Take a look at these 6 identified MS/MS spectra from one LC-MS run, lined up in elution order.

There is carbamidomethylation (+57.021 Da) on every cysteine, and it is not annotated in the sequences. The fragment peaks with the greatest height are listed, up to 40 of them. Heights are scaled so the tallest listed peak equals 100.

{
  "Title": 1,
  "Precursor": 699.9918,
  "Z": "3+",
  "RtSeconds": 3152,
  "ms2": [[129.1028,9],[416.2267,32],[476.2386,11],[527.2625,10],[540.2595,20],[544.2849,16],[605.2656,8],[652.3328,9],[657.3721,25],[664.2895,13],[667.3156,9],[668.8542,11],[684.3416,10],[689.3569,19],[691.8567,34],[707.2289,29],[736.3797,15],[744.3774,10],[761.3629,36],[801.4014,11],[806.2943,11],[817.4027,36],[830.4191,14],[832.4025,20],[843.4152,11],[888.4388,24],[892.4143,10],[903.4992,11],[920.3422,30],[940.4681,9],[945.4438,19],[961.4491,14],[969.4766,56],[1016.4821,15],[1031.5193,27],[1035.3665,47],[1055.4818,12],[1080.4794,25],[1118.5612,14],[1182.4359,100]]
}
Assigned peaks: {"416.2267": "y4+", "544.2849": "y5+ +Q", "657.3721": "y6+ +L", "817.4027": "y7+ +C", "888.4388": "y8+ +A", "540.2595": "b5+", "736.3797": "b7+ +PV", "1080.4794": "b10+ +NDD", "605.2656": "b11++ +E", "527.2625": "y5-NH3+", "1016.4821": "b10-CH4SO+", "129.1028": "a2+"}
Putative IDs:
  VGHVM(ox)PVNDDEACLQPSGR via the M+1 peak (prob. 90%)

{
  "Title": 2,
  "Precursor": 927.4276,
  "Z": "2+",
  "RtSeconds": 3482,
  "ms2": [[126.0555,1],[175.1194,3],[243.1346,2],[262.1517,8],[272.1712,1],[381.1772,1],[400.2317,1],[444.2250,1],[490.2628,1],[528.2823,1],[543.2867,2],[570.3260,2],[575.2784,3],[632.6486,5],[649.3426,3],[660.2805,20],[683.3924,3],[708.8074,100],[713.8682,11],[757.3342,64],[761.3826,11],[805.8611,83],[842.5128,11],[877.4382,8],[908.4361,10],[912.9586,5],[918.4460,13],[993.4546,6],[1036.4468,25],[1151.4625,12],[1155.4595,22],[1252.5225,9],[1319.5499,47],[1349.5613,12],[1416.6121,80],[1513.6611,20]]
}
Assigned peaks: {"175.1194": "y1+ +R", "262.1517": "y2+ +S", "490.2628": "y4+ +ID", "761.3826": "y7+ +AAE", "1036.4468": "y9+ +CD", "1151.4625": "y10+ +D", "1319.5499": "y12+ +PA", "660.2805": "y12++", "1416.6121": "y13+ +P", "708.8074": "y13++", "1513.6611": "y14+ +P", "757.3342": "y14++", "805.8611": "y15++ +P", "243.1346": "b2+ +IE", "381.1772": "int PPAD"}
Putative IDs:
  IEPPPPADCDAAEIDSR via the M+1 peak (prob. 99%)

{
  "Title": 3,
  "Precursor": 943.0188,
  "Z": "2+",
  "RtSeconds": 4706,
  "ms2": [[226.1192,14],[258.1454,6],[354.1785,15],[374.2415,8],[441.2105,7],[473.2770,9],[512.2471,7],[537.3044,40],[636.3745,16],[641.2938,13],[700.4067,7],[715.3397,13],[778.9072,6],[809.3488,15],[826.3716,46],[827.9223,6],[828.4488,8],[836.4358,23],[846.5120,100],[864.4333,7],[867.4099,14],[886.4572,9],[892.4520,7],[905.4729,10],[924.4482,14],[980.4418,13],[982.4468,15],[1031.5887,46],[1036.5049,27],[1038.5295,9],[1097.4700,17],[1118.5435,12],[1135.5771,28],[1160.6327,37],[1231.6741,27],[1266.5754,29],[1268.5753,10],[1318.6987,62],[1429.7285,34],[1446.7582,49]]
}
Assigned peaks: {"374.2415": "y3+ +VQK", "537.3044": "y4+ +Y", "636.3745": "y5+ +V", "846.5120": "y7+ +PL", "1031.5887": "y9+ +GQ", "1160.6327": "y10+ +E", "1231.6741": "y11+ +A", "1318.6987": "y12+ +S", "1446.7582": "y13+ +Q", "836.4358": "y15++ +PQ", "1038.5295": "b10+", "1135.5771": "b11+ +P", "258.1454": "y2-NH3+", "1429.7285": "y13-NH3+", "778.9072": "y14-H2O++", "827.9223": "y15-NH3++", "892.4520": "b9-H2O+", "1118.5435": "b11-NH3+", "226.1192": "int PQ", "354.1785": "int PQQ", "441.2105": "int PQQS", "473.2770": "int PLVY", "512.2471": "int PQQSA", "641.2938": "int PQQSAE", "700.4067": "int PLVYVQ"}
Putative IDs:
  LVPQQSAEGQPLVYVQK via the M+1 peak (prob. 99%)

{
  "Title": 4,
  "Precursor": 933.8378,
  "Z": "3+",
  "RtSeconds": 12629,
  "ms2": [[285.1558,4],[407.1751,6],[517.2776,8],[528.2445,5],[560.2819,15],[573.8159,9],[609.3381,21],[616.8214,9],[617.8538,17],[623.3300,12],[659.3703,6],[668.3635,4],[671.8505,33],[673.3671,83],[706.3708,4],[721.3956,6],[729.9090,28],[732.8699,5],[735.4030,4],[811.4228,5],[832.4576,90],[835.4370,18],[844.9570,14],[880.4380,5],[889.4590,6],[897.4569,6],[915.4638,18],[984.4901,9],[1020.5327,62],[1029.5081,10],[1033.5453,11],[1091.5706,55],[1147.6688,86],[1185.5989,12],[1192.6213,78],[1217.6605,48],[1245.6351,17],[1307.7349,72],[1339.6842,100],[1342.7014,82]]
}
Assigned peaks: {"735.4030": "y7+", "832.4576": "y8+ +P", "1020.5327": "y10+ +ST", "1091.5706": "y11+ +A", "1192.6213": "y12+ +T", "1339.6842": "y13+ +F", "1342.7014": "y25++", "835.4370": "b7+", "1033.5453": "b9+ +PT", "517.2776": "b9++", "573.8159": "b10++ +L", "1217.6605": "b11+ +A", "609.3381": "b11++", "673.3671": "b12++ +Q", "729.9090": "b13++ +L", "915.4638": "b8-NH3+", "721.3956": "b13-NH3++", "844.9570": "b15-H2O++"}
Putative IDs:
  LLHAERDPTLAQLFTASTPSVSSSLR via the M+2 peak (prob. 90%)

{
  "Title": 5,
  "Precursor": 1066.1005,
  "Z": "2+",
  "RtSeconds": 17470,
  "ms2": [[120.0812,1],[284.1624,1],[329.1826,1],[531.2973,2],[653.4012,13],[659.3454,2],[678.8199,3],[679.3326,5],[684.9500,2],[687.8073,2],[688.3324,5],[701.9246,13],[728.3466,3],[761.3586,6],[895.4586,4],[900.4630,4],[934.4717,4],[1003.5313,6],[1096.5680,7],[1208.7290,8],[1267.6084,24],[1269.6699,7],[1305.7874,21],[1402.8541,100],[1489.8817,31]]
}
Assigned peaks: {"531.2973": "y4+", "659.3454": "y5+ +Q", "1208.7290": "y10+", "1305.7874": "y11+ +P", "653.4012": "y11++", "1402.8541": "y12+ +P", "701.9246": "y12++", "1489.8817": "y13+ +S", "728.3466": "b7+", "284.1624": "int PVS"}
Putative IDs:
  SLEDPVSPPPLLLLQLQDR via the M+1 peak (prob. 90%)

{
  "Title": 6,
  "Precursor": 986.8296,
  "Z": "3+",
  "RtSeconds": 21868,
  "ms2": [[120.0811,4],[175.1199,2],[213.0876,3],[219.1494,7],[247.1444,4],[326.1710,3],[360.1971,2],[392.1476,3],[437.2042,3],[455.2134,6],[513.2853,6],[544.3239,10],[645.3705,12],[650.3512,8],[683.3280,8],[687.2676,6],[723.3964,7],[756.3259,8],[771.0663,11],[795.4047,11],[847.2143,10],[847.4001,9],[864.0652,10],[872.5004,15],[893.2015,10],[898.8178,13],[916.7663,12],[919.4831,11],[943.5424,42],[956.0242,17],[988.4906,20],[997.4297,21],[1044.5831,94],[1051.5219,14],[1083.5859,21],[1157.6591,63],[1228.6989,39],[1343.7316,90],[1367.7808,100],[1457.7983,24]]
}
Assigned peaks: {"544.3239": "y4+", "645.3705": "y5+ +T", "872.5004": "y7+ +NL", "943.5424": "y8+ +A", "1044.5831": "y9+ +T", "1157.6591": "y10+ +L", "1228.6989": "y11+ +A", "1343.7316": "y12+ +D", "956.0242": "y17++", "247.1444": "b2+ +VF", "219.1494": "a2+", "213.0876": "int PD", "326.1710": "int PDL", "392.1476": "int FED", "455.2134": "int PDLE", "683.3280": "int PDLEID", "120.0811": "imm. F"}
Putative IDs:
  VFEDGEGQANPDLEIDALTANLTHLFK via the M+1 peak (prob. 85%)

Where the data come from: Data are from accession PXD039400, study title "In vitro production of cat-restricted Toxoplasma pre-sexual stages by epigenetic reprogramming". Species in the dataset: Homo sapiens and Toxoplasma gondii RH. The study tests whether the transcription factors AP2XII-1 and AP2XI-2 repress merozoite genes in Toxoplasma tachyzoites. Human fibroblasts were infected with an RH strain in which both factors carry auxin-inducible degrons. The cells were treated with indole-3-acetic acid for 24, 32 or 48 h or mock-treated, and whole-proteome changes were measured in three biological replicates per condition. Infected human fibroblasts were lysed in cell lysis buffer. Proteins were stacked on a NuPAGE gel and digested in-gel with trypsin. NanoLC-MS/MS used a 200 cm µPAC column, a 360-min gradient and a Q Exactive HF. Sample conditions: strain: RH AP2XII-1 mAID / AP2XI-2 mAID; material: infected human foreskin fibroblast cells; genotype: AP2XII-1 and AP2XI-2 conditional double knockdown (auxin-inducible degron); treatment: indole-3-acetic acid (AP2 depletion); time: 48 h; medium: DMEM with 10% fetal bovine serum. The proteins underwent trypsin digestion. MS instrument: Q Exactive HF.